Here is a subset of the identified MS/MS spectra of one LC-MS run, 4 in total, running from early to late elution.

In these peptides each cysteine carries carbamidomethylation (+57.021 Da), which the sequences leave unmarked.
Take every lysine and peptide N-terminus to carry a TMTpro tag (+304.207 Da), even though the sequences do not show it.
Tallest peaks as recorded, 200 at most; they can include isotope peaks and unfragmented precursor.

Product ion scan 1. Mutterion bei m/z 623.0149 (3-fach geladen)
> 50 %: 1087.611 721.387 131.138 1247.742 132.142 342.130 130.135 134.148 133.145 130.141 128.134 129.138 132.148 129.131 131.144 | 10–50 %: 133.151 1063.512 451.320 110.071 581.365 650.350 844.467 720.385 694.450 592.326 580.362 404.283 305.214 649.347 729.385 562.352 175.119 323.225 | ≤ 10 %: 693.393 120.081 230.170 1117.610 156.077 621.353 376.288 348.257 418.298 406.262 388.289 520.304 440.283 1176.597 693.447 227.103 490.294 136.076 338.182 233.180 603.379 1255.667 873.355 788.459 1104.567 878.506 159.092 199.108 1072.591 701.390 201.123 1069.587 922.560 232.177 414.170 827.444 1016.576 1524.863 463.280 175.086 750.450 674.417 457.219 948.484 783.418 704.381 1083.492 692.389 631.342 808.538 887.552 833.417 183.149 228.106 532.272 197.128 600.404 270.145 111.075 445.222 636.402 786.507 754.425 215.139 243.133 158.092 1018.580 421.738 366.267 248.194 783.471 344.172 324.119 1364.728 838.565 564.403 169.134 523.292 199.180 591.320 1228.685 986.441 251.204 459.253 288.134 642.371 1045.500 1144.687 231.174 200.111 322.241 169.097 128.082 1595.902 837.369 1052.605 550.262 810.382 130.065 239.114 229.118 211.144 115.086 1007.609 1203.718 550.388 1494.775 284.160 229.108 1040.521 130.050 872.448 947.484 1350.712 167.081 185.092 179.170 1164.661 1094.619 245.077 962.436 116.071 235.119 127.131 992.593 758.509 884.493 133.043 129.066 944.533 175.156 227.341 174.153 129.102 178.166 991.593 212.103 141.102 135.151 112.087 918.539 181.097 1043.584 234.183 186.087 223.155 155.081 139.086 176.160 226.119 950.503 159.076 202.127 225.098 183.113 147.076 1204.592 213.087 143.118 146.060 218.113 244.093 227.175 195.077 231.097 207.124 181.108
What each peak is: 451.320 y1+, 580.362 y2+, 693.447 y3+, 406.262 b1+, 463.280 b2+, 520.304 b3+, 649.347 b4+, 720.385 b5+, 562.352 y2-H2O+, 631.342 b4-H2O+, 621.353 a4+, 692.389 a5+, 305.214 whole tag, 127.131 reporter ion, 128.134 reporter ion, 129.131 reporter ion, 129.138 reporter ion, 130.135 reporter ion, 130.141 reporter ion, 131.138 reporter ion, 131.144 reporter ion, 132.142 reporter ion, 132.148 reporter ion, 133.145 reporter ion, 133.151 reporter ion, 134.148 reporter ion, 135.151 reporter ion
Interpretation: TGGEAPEDLLEK
P(correct): 90%
Precursor error: -0.2 ppm
Cleavages seen: 8 of 11
Order not fixed by the main ion series: P6-L9

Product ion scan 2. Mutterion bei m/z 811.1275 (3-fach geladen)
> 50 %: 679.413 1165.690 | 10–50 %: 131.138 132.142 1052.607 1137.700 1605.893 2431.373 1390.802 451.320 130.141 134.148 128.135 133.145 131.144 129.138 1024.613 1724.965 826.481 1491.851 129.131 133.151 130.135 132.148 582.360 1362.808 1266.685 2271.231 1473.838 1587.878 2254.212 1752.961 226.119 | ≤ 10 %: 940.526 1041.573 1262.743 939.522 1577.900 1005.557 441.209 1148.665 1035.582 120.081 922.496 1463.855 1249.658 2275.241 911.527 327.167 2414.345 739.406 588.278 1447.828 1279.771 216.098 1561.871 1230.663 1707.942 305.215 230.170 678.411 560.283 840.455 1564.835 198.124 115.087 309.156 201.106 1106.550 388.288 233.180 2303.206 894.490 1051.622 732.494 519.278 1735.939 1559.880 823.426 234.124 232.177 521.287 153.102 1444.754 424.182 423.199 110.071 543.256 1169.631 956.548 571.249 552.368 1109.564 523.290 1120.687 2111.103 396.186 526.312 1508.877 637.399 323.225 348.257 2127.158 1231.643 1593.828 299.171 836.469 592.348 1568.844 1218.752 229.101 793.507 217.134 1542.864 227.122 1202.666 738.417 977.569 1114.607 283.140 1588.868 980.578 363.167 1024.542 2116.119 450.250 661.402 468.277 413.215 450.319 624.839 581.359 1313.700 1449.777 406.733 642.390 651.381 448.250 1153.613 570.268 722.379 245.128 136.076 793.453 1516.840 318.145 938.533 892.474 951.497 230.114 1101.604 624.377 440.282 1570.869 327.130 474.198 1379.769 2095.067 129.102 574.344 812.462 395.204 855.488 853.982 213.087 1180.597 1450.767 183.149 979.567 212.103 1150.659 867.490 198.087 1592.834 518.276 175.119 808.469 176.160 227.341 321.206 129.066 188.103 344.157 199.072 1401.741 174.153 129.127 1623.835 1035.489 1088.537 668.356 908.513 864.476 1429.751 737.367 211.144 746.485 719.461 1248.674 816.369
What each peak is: 451.320 y1+, 582.360 y2+, 679.413 y3+, 826.481 y4+, 940.526 y5+, 1041.573 y6+, 521.287 y6++, 1169.631 y7+, 1266.685 y8+, 1379.769 y9+, 468.277 b1+, 624.377 b2+, 739.406 b3+, 840.455 b4+, 939.522 b5+, 1052.607 b6+, 1165.690 b7+, 1262.743 b8+, 1390.802 b9+, 1491.851 b10+, 1605.893 b11+, 1752.961 b12+, 661.402 y3-H2O+, 808.469 y4-H2O+, 1024.542 y6-NH3+, 1248.674 y8-H2O+, 1249.658 y8-NH3+, 624.839 y8-H2O++, 738.417 y10-NH3++, 722.379 b3-NH3+, 823.426 b4-NH3+, 922.496 b5-NH3+, 1035.582 b6-NH3+, 1148.665 b7-NH3+, 574.344 b7-H2O++, 1473.838 b10-H2O+, 1587.878 b11-H2O+, 1735.939 b12-NH3+, 440.282 a1+, 812.462 a4+, 911.527 a5+, 1024.613 a6+, 1137.700 a7+, 1362.808 a9+, 1463.855 a10+, 1577.900 a11+, 1724.965 a12+, 2431.373 precursor+, 183.149 internal-LP-CO, 188.103 internal-TN-CO, 198.087 internal-TN-H2O, 198.124 internal-PQ-CO, 201.106 internal-PM-CO, 211.144 internal-LP, 212.103 internal-QT-H2O, 216.098 internal-TN, 217.134 internal-FP-CO, 226.119 internal-PQ, 229.101 internal-PM, 230.114 internal-QT, 245.128 internal-FP, 309.156 internal-PQT-H2O, 327.167 internal-PQT, 344.157 internal-QTN, 363.167 internal-TNF, 441.209 internal-PQTN, 588.278 internal-PQTNF, 120.081 immonium F, 136.076 immonium Y, 305.215 whole tag, 128.135 reporter ion, 129.127 reporter ion, 129.131 reporter ion, 129.138 reporter ion, 130.135 reporter ion, 130.141 reporter ion, 131.138 reporter ion, 131.144 reporter ion, 132.142 reporter ion, 132.148 reporter ion, 133.145 reporter ion, 133.151 reporter ion, 134.148 reporter ion, 227.122 internal-PQ M+1
Interpretation: YRDTVLLPQTNFPMK
P(correct): 99%
Precursor error: +0.7 ppm
Cleavages seen: 14 of 14
Order not fixed by the main ion series: none

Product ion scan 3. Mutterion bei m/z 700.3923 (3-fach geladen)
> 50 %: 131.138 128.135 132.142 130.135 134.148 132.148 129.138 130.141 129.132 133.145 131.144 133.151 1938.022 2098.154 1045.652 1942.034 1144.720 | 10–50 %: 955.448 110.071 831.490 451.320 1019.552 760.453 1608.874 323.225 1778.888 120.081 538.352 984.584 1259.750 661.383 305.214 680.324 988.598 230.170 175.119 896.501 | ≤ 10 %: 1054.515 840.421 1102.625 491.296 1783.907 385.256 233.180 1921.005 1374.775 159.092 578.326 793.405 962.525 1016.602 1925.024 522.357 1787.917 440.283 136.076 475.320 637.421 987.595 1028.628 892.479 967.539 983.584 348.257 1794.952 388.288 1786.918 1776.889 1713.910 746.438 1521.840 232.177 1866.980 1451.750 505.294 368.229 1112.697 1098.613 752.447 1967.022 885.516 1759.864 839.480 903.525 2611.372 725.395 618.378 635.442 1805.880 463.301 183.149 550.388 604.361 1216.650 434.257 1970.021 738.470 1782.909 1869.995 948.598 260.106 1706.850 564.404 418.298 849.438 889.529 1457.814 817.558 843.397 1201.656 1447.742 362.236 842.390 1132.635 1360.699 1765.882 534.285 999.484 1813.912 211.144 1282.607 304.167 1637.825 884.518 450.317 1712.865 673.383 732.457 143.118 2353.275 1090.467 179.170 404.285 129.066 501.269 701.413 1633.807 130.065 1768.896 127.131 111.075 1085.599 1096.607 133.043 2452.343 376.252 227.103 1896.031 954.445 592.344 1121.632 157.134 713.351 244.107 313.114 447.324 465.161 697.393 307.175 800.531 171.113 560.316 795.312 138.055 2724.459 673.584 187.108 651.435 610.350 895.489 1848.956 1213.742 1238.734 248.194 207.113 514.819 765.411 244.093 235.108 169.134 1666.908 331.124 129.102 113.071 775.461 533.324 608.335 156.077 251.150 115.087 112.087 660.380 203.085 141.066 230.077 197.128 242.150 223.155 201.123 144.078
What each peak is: 175.119 y1+, 385.256 y3+, 817.558 y4+, 948.598 y5+, 1045.652 y6+, 1144.720 y7+, 1259.750 y8+, 1374.775 y9+, 1521.840 y10+, 1608.874 y11+, 491.296 b1+, 578.326 b2+, 725.395 b3+, 840.421 b4+, 955.448 b5+, 1054.515 b6+, 1282.607 b8+, 368.229 y3-NH3+, 800.531 y4-NH3+, 1028.628 y6-NH3+, 514.819 y6-NH3++, 560.316 b2-H2O+, 1794.952 b10-NH3+, 463.301 a1+, 697.393 a3+, 465.161 internal-SFDD, 112.087 immonium R-NH3, 120.081 immonium F, 159.092 immonium W, 305.214 whole tag, 127.131 reporter ion, 128.135 reporter ion, 129.132 reporter ion, 129.138 reporter ion, 130.135 reporter ion, 130.141 reporter ion, 131.138 reporter ion, 131.144 reporter ion, 132.142 reporter ion, 132.148 reporter ion, 133.145 reporter ion, 133.151 reporter ion, 134.148 reporter ion
Interpretation: WSFDDVPMKPLR
P(correct): 99%
Precursor error: +1.0 ppm
Cleavages seen: 10 of 11
Order not fixed by the main ion series: P10-L11

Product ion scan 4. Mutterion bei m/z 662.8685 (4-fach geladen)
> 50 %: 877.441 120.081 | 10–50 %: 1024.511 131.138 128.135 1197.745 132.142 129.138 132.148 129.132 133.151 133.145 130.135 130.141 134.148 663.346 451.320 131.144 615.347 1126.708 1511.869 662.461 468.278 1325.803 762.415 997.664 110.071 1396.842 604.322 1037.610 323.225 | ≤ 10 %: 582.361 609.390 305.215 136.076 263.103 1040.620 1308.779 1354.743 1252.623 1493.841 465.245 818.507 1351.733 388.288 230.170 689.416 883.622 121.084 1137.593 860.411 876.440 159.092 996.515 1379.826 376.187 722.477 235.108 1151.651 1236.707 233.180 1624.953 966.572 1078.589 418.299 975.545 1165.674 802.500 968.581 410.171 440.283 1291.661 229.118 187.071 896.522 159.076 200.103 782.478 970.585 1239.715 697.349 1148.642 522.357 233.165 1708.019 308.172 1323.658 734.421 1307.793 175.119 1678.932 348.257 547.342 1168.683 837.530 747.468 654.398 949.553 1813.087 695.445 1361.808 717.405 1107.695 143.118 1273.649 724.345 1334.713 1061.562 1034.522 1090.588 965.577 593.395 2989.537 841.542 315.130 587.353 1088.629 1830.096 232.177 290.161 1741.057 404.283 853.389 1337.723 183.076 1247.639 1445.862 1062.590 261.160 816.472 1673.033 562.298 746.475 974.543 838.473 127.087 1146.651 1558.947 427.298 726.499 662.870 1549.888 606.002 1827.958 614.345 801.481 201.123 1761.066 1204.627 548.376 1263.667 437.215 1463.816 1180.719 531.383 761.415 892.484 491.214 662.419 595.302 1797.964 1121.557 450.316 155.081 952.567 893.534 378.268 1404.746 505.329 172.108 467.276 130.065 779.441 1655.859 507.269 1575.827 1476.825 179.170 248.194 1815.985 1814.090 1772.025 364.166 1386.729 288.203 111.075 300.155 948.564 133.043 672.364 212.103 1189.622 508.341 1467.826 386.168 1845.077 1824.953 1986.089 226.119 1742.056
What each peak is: 451.320 y1+, 883.622 y2+, 997.664 y3+, 1126.708 y4+, 1197.745 y5+, 1325.803 y6+, 1396.842 y7+, 1511.869 y8+, 1624.953 y9+, 1772.025 y10+, 468.278 b1+, 615.347 b2+, 762.415 b3+, 877.441 b4+, 1024.511 b5+, 1137.593 b6+, 1252.623 b7+, 1323.658 b8+, 1180.719 y5-NH3+, 1307.793 y6-H2O+, 1308.779 y6-NH3+, 654.398 y6-H2O++, 1379.826 y7-NH3+, 440.283 a1+, 587.353 a2+, 734.421 a3+, 996.515 a5+, 662.870 precursor++++, 159.076 internal-DA-CO, 172.108 internal-AQ-CO, 187.071 internal-DA, 200.103 internal-AQ, 201.123 internal-LD-CO, 229.118 internal-LD, 233.165 internal-FL-CO, 235.108 internal-FD-CO, 261.160 internal-FL, 263.103 internal-FD, 300.155 internal-LDA, 315.130 internal-DAQ, 376.187 internal-DFL, 386.168 internal-DAQA, 410.171 internal-FFD, 491.214 internal-DFLD, 120.081 immonium F, 136.076 immonium Y, 305.215 whole tag, 128.135 reporter ion, 129.132 reporter ion, 129.138 reporter ion, 130.135 reporter ion, 130.141 reporter ion, 131.138 reporter ion, 131.144 reporter ion, 132.142 reporter ion, 132.148 reporter ion, 133.145 reporter ion, 133.151 reporter ion, 134.148 reporter ion, 121.084 immonium F M+1
Interpretation: YFFDFLDAQAENKK
P(correct): 99%
Precursor error: -0.7 ppm
Cleavages seen: 13 of 13
Order not fixed by the main ion series: none

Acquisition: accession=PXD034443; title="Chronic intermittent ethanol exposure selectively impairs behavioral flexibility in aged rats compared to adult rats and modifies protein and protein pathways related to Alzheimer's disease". The sample derives from Rattus norvegicus. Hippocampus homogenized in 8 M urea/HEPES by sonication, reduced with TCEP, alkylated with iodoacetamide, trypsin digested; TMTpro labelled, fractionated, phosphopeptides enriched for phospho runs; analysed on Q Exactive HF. The sample: material: hippocampus; time: aged (70 weeks old at start); tmt mix: ethanol gavage and water gavage rats; fraction: 14. The peptides come from proteins digested with trypsin. Instrument: Q Exactive HF.